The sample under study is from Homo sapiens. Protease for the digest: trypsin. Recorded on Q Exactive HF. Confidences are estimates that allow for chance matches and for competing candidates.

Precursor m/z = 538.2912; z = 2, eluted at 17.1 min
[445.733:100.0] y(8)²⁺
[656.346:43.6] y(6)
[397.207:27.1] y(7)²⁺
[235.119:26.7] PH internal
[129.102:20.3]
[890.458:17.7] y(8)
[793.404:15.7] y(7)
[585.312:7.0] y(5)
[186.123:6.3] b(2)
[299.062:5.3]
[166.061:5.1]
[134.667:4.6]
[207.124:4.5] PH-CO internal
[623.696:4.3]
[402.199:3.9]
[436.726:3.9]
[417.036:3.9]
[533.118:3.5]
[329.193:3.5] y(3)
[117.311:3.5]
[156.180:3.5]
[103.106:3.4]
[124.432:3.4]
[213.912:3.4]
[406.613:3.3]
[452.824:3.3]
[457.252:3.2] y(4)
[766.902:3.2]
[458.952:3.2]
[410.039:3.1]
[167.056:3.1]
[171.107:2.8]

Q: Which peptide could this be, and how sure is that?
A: GKPHAQQPGR
Probability correct: 0.99

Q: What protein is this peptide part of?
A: Metabotropic glycine receptor (GPR158, Q5T848), residues 42 to 51.